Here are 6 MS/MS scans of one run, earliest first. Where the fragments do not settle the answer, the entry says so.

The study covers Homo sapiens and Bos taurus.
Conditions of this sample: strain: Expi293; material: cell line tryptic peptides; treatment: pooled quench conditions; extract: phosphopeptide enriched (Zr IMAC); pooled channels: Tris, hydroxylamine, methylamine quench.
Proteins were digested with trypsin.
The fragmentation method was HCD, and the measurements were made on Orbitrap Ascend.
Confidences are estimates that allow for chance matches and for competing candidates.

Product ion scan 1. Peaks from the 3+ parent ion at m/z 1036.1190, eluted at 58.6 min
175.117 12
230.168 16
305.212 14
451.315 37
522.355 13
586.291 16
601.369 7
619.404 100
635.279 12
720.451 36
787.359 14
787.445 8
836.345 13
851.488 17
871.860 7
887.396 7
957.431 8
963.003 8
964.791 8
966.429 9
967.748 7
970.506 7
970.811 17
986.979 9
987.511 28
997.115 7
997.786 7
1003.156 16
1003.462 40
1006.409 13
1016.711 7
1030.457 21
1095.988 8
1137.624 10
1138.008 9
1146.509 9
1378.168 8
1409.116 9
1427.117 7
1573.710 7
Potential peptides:
1. (tmtpro)-RAS(ph)WAS(ph)ENGETDAEGTQMTPAK(tmtpro) at M+1	40%
2. (tmtpro)-RAS(ph)WASENGET(ph)DAEGTQMTPAK(tmtpro) at M+1	20%
3. (tmtpro)-RAS(ph)WASEN(deam)GETDAEGT(ph)QMTPAK(tmtpro)	15%
4. (tmtpro)-RASWAS(ph)ENGET(ph)DAEGTQMTPAK(tmtpro) at M+1	10%
Neutral mass: 3105.335 Da (M+1 peak)
Fragment annotation, assuming the first:
y3: 619.40
y1: 451.32
y4: 720.45
y5: 851.49
whole tag: 305.21
y2: 522.36
y8: 1137.62
b4-H3PO4: 787.45
b3-H3PO4: 601.37

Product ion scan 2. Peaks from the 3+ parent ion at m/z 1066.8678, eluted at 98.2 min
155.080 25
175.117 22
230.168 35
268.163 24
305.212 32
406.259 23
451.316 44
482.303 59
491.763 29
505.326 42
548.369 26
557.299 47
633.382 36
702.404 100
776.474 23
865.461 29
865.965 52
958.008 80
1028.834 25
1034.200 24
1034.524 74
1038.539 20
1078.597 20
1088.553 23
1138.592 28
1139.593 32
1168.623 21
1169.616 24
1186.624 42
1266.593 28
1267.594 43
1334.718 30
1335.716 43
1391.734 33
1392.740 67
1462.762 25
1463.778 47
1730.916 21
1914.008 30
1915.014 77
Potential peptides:
1. (tmtpro)-TVQS(ph)PNSSVPSPGLAGPVTMTSVHPPIR at M+1	80%
2. (tmtpro)-TVQS(ph)PN(deam)SSVPSPGLAGPVTMTSVHPPIR	5%
Neutral mass: 3197.582 Da (M+1 peak)
Fragment annotation, assuming the first:
b4-H3PO4: 702.40
y19 M+1: 1915.01
y13 M+1: 1392.74
y4: 482.30
y17 2+ M+1: 865.97
y14 M+1: 1463.78
y12 M+1: 1335.72
b9-H2O M+1: 1267.59
b2: 505.33
b9-H3PO4: 1186.62
b3: 633.38
y13: 1391.73
whole tag: 305.21
y10 M+1: 1139.59
y19: 1914.01
y12: 1334.72
y17 2+: 865.46
y10: 1138.59
b9-H2O: 1266.59
y14: 1462.76
int(PGL): 268.16
b1: 406.26
y1: 175.12

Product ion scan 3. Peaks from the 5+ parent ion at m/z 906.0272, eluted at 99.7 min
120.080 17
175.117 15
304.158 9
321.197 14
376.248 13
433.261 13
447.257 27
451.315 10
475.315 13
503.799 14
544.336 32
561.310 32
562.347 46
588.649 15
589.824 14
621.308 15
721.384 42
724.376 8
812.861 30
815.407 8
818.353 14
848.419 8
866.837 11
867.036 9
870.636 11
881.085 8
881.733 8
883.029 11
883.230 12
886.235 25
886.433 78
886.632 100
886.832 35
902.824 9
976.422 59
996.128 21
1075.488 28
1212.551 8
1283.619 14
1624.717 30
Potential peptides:
1. (tmtpro)-AVSPPHLDGPPS(ph)PRS(ph)PVIGSEVFLPNSNHVASGAGEAEER at M+1	75%
2. (tmtpro)-AVSPPHLDGPPS(ph)PRSPVIGS(ph)EVFLPNSNHVASGAGEAEER at M+1	10%
Neutral mass: 4525.100 Da (M+1 peak)
Fragment annotation, assuming the first:
parent-H3PO4 5+ M+2: 886.63
parent-H3PO4 5+ M+1: 886.43
y10: 976.42
b3: 562.35
b12-H3PO4 2+: 721.38
parent-H3PO4 5+ M+3: 886.83
b8 2+: 561.31
b3-H2O: 544.34
y16: 1624.72
y16 2+: 812.86
y11: 1075.49
b6 2+: 447.26
parent-H3PO4 5+: 886.24
y28 3+: 996.13
F immonium: 120.08
y1: 175.12
b7 2+: 503.80
y8: 818.35
y25 2+: 1283.62
b9 2+: 589.82
b2: 475.32
b1: 376.25
y2: 304.16
y12: 1212.55
b22 3+: 881.09

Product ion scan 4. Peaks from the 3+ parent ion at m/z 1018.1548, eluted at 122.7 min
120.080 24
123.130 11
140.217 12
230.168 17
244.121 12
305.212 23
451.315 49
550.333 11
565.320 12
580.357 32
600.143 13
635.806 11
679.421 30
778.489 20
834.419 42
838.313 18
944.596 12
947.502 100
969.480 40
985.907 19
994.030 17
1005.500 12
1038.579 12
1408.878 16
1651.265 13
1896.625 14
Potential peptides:
1. (tmtpro)-EQNSALPTS(ph)SQDEELMEVVEK(tmtpro) at M+1	35%
2. (tmtpro)-EQNSALPTSS(ph)QDEELMEVVEK(tmtpro) at M+1	35%
3. (tmtpro)-EQNSALPT(ph)SSQDEELMEVVEK(tmtpro) at M+1	15%
Neutral mass: 3051.443 Da (M+1 peak)
Fragment annotation, assuming the first:
b6: 947.50
y1: 451.32
b5: 834.42
y2: 580.36
y3: 679.42
whole tag: 305.21
y4: 778.49
y6: 1038.58

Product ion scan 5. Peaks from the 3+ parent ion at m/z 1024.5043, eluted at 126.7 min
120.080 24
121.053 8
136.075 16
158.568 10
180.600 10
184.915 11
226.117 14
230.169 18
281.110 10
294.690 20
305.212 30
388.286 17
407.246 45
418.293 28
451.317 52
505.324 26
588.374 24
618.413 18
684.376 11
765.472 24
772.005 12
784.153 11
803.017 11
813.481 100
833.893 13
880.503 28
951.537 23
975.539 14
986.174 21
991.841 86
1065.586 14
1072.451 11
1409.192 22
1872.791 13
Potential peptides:
1. (tmtpro)-LSIFDANES(ph)GFESYEALPQHK(tmtpro) at M+1	50%
2. (tmtpro)-LSIFDANESGFES(ph)YEALPQHK(tmtpro) at M+1	35%
3. (tmtpro)-LSIFDANESGFESY(ph)EALPQHK(tmtpro) at M+1	15%
Neutral mass: 3070.491 Da (M+1 peak)
Fragment annotation, assuming the first:
y4: 813.48
y1: 451.32
y4 2+: 407.25
whole tag: 305.21
b5: 880.50
b1: 418.29
b2: 505.32
F immonium: 120.08
y2: 588.37
b4: 765.47
b6: 951.54
y2 2+: 294.69
b3: 618.41
Y immonium: 136.08
int(PQ): 226.12
b7: 1065.59

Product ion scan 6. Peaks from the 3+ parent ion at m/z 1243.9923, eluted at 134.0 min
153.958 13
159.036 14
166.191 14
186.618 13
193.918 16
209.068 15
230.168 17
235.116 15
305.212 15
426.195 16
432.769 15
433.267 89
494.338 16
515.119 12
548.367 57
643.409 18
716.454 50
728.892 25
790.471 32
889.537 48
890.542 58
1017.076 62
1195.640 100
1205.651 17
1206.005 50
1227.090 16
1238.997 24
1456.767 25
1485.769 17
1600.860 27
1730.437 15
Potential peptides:
1. (tmtpro)-QPLFVPT(ph)TSGPSTPPGLVLPHTEFQ(deam)PAPK(tmtpro)	65%
Neutral mass: 3728.955 Da
Fragment annotation:
b1: 433.27
y16 2+: 1017.08
y2: 548.37
y4: 716.45
b5: 889.54
b4: 790.47
y27 2+: 1600.86
y10 2+: 728.89
y10: 1456.77
b3: 643.41
y8-NH3: 1205.65
int(PH): 235.12
whole tag: 305.21